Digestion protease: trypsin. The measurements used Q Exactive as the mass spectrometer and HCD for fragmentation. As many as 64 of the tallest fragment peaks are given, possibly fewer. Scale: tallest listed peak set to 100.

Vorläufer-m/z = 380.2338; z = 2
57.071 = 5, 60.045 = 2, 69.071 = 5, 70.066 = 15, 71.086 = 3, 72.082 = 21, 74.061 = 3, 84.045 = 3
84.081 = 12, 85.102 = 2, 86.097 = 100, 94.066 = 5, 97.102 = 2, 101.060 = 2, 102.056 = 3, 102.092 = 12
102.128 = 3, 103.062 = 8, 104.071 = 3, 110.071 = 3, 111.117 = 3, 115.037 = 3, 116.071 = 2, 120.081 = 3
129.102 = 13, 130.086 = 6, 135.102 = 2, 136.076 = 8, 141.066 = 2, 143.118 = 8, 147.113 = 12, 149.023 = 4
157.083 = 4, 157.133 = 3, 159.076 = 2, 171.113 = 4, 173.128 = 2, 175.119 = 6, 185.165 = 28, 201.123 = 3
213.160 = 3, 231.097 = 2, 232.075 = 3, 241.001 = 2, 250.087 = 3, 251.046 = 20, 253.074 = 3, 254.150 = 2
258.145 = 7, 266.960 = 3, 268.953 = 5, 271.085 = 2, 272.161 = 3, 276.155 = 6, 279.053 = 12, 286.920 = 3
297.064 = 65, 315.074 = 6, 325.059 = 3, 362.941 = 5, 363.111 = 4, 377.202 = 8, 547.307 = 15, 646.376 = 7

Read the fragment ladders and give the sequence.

The 2+ precursor ion, m/z 380.2338, has neutral mass 758.453 Da.

Here is the y series, read from the C-terminus and starting from water plus a proton (19.018):
y1 147.113: +128.095 = K
y2 276.155: +129.042 = E
y3 377.202: +101.047 = T
y5 547.307: +170.105 = a mass that would fit A + V, or G + L/I
y6 646.376: +99.069 = V
How far from the last y ion to MH+? 113.08 = L/I

Putting the steps together: LV{170.105}TEK. This is not a full sequence. Each L may be isoleucine.

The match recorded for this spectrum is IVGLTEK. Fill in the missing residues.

The gap of 170.105 is GL, calculated 170.106.
Total: 758.454 Da calculated, 758.453 Da from the precursor.

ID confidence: near certain, 98%
Ion assignments: 72.08 -> imm V; 74.06 -> imm T; 84.05 -> imm E-H2O; 84.08 -> imm K-NH3; 86.10 -> imm L/I; 102.06 -> imm E; 129.10 -> y1-H2O; 130.09 -> y1-NH3; 143.12 -> int(GL-CO); 147.11 -> y1; 171.11 -> int(GL); 185.17 -> a2; 213.16 -> b2; 231.10 -> int(TE); 254.15 -> int(GLT-H2O); 258.15 -> y2-H2O; 272.16 -> int(GLT); 276.16 -> y2; 377.20 -> y3; 547.31 -> y5; 646.38 -> y6